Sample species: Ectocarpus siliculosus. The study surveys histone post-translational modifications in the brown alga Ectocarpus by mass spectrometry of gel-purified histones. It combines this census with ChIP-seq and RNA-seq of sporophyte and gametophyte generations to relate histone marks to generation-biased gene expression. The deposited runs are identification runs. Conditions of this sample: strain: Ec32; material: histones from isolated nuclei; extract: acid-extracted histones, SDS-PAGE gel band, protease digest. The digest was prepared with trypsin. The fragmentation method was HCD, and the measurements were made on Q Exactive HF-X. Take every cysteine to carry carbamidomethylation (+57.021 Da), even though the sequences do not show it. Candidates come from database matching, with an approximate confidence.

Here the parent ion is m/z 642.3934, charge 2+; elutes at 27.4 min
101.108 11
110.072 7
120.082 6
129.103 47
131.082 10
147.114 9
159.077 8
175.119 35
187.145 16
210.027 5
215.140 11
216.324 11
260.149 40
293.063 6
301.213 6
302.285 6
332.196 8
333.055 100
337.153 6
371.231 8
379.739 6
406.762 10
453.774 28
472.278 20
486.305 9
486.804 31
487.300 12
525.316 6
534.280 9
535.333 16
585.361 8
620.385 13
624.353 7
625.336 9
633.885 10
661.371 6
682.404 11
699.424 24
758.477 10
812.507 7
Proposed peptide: TLKEIPVATRR
Est. probability: 99%
Next best: n/a
PTMs: none | Molecular formula: C56H102N18O16 | Calculated mass: 1282.7721 Da | Explained intensity: 32% | Cleavages seen: 5 of 10 | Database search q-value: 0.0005 | Organism: Ectocarpus siliculosus
Interpreted peaks: 175.119 [y1], 699.424 [y6], 812.507 [y7], 406.762 [y7²⁺], 535.333 [y9²⁺], 215.140 [b2], 472.278 [b4], 585.361 [b5], 682.404 [b6], 187.145 [a2], 633.885 [precursor-NH3²⁺], 371.231 [internal LKE], 525.316 [internal PVATR], 101.108 [imm(K)]